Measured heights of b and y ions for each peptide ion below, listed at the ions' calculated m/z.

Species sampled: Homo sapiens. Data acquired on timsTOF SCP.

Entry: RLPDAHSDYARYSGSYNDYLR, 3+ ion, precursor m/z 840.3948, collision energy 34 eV
peak 288.203 / 0.90 = y2
peak 446.717 / 0.93 = b8²⁺
peak 451.266 / 0.57 = y3
peak 482.272 / 0.94 = b4
peak 563.767 / 0.88 = b10²⁺
peak 680.336 / 0.37 = y5
peak 690.368 / 0.12 = b6
peak 814.379 / 0.62 = y13²⁺
peak 843.400 / 0.78 = y6
peak 892.427 / 0.22 = b8
peak 915.408 / 0.95 = y15²⁺
peak 1019.456 / 1.00 = y17²⁺
peak 1034.959 / 0.85 = b18²⁺

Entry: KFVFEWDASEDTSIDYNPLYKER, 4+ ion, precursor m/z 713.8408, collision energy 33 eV
peak 375.239 / 0.82 = b3
peak 403.232 / 0.62 = y6²⁺
peak 432.257 / 0.42 = y3
peak 476.732 / 0.83 = b7²⁺
peak 522.307 / 0.96 = b4
peak 599.299 / 1.00 = y9²⁺
peak 651.350 / 0.76 = b5
peak 655.841 / 0.52 = y10²⁺
peak 699.357 / 0.61 = y11²⁺
peak 708.404 / 0.47 = y5
peak 728.325 / 0.85 = b12²⁺
peak 749.880 / 0.89 = y12²⁺
peak 805.457 / 0.64 = y6
peak 871.915 / 0.52 = y14²⁺
peak 915.431 / 0.40 = y15²⁺
peak 952.456 / 0.19 = b7
peak 1082.563 / 0.27 = y8
peak 1197.590 / 0.25 = y9

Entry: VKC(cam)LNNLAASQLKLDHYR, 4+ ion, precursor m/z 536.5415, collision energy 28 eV
peak 228.171 / 0.45 = b2
peak 308.168 / 1.00 = b5²⁺
peak 338.182 / 0.41 = y2
peak 352.180 / 0.61 = y5²⁺
peak 388.201 / 0.61 = b3
peak 416.227 / 0.79 = y6²⁺
peak 472.769 / 0.56 = y7²⁺
peak 475.241 / 0.39 = y3
peak 501.285 / 0.27 = b4
peak 536.284 / 0.71 = b10²⁺
peak 536.799 / 0.24 = y8²⁺
peak 580.315 / 0.96 = y9²⁺
peak 590.268 / 0.31 = y4
peak 615.328 / 0.97 = b5
peak 615.833 / 0.88 = y10²⁺
peak 651.352 / 0.66 = y11²⁺
peak 703.352 / 0.88 = y5
peak 707.894 / 0.75 = y12²⁺
peak 729.371 / 0.64 = b6
peak 831.447 / 0.51 = y6
peak 842.455 / 0.26 = b7
peak 913.492 / 0.11 = b8
peak 944.531 / 0.31 = y7

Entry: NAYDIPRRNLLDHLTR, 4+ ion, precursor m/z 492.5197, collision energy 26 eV
peak 276.167 / 0.53 = y2
peak 349.151 / 0.48 = b3
peak 389.251 / 0.81 = y3
peak 493.762 / 1.00 = b8²⁺
peak 526.310 / 0.35 = y4
peak 641.337 / 0.57 = y5
peak 867.505 / 0.52 = y7

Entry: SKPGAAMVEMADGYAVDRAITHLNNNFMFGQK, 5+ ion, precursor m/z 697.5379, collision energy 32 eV
peak 216.134 / 0.72 = b2
peak 332.193 / 0.48 = y3
peak 436.221 / 0.62 = b9²⁺
peak 441.246 / 0.58 = b5
peak 479.261 / 0.53 = y4
peak 512.283 / 0.27 = b6
peak 610.302 / 0.33 = y5
peak 643.323 / 1.00 = b7
peak 675.325 / 0.19 = y11²⁺
peak 742.392 / 0.48 = b8
peak 757.370 / 0.64 = y6
peak 871.413 / 0.52 = y7
peak 871.434 / 0.47 = b9
peak 895.960 / 0.51 = y15²⁺
peak 1003.007 / 0.26 = y17²⁺
peak 1212.583 / 0.49 = y10

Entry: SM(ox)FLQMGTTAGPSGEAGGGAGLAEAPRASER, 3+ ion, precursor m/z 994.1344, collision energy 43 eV
peak 235.075 / 1.00 = b2
peak 382.143 / 0.65 = b3
peak 391.194 / 0.49 = y3
peak 393.714 / 0.59 = y7²⁺
peak 458.236 / 0.09 = y8²⁺
peak 462.231 / 0.45 = y4
peak 493.754 / 0.96 = y9²⁺
peak 495.227 / 0.86 = b4
peak 578.807 / 0.65 = y11²⁺
peak 623.286 / 0.18 = b5
peak 715.385 / 0.58 = y6
peak 735.376 / 0.56 = y16²⁺
peak 754.326 / 0.50 = b6
peak 786.422 / 0.34 = y7
peak 799.898 / 0.62 = y17²⁺
peak 811.348 / 0.24 = b7
peak 912.395 / 0.22 = b8
peak 948.962 / 0.60 = y21²⁺
peak 984.480 / 0.33 = y22²⁺
peak 1035.004 / 0.34 = y23²⁺
peak 1084.480 / 0.50 = b10
peak 1085.528 / 0.48 = y24²⁺
peak 1114.039 / 0.25 = y25²⁺
peak 1179.559 / 0.25 = y26²⁺